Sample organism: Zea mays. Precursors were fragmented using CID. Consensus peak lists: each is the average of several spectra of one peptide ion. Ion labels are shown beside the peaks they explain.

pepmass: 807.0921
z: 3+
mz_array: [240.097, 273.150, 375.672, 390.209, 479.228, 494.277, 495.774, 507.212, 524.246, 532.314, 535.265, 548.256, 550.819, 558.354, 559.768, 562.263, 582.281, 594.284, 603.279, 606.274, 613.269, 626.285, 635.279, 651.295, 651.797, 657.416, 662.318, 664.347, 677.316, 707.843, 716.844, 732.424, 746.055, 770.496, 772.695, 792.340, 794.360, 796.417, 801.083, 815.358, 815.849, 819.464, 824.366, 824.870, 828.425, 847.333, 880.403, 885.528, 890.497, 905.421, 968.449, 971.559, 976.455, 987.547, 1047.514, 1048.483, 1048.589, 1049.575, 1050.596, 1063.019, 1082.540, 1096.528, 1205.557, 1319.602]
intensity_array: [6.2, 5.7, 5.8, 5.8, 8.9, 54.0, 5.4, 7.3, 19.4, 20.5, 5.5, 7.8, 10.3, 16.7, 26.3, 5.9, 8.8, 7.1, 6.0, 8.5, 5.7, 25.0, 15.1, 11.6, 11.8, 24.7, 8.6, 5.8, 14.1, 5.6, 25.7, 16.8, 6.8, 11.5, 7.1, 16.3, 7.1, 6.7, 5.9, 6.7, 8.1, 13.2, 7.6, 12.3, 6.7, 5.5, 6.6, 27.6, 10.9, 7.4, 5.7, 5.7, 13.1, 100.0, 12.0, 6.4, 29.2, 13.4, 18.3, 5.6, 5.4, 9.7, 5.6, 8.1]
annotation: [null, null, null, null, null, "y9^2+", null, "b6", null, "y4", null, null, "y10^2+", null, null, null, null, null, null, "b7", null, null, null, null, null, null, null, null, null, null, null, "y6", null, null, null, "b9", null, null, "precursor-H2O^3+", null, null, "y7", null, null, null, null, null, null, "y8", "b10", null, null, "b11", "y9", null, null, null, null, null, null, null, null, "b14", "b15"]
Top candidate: YGGGATVGELAAASNLPASSLPFLR (0.99)
Mods: none | Elemental formula: C108H171N29O34 | Calculated monoisotopic mass: 2418.2543 Da | Bonds covered: 12 of 24 | Order taken from the database: Y1-T6, G8-E9, A12-S14, S20-L21, P22-R25